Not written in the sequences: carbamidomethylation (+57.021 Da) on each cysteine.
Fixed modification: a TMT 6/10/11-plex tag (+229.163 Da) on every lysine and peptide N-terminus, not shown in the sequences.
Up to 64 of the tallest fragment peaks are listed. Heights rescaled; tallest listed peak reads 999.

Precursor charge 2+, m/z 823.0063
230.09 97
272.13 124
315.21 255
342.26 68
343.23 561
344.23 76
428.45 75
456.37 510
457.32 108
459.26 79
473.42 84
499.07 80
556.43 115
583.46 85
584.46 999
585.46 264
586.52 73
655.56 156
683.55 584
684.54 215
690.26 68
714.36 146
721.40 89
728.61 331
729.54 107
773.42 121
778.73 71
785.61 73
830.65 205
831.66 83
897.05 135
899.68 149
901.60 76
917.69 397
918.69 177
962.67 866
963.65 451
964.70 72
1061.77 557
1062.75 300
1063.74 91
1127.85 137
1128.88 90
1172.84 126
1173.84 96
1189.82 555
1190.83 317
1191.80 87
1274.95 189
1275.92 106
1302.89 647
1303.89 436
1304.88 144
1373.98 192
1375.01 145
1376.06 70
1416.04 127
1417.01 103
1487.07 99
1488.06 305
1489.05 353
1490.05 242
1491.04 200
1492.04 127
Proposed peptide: LLQVFSPLFVPR, confident, 99%
Theoretical neutral mass: 1643.9966 Da
Error: +0.9 ppm
Intensity explained: 73%
Backbone bonds with an ion: 9 of 11
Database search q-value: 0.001
From protein: Uncharacterized protein (PECAL_4P07390, A0A8J2SN89)
Location: 300-311
Protein's organism: Pelagomonas calceolata
Measured neutral mass: 1643.998 Da
Peak assignments: 343.23 b1 | 428.45 a2 | 456.37 b2 | 457.32 b2 13C | 556.43 a3 | 584.46 b3 | 585.46 b3 13C | 655.56 a4 | 683.55 b4 | 684.54 b4 13C | 728.61 y6 | 729.54 y6 13C | 830.65 b5 | 831.66 b5 13C | 899.68 b6-H2O | 917.69 b6 | 918.69 b6 13C | 962.67 y8 | 963.65 y8 13C | 1061.77 y9 | 1062.75 y9 13C | 1127.85 b8 | 1128.88 b8 13C | 1172.84 y10-NH3 | 1173.84 y10-NH3 13C | 1189.82 y10 | 1190.83 y10 13C | 1274.95 b9 | 1275.92 b9 13C | 1302.89 y11 | 1303.89 y11 13C | 1373.98 b10 | 1375.01 b10 13C

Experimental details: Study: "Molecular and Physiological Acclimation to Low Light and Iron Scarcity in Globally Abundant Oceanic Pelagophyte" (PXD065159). In terms of species, the sample is from Pelagomonas calceolata. Experimental condition: strain: CCMP1756; material: cells; medium: Aquil synthetic seawater; mixed conditions: iron replete, deplete and resupply at high and low light, day and night, plus pooled reference; fraction: 10. The digest was prepared with trypsin. Measured on LTQ Orbitrap Velos (CID). Fragment masses are of low resolution, good to about 0.5 m/z.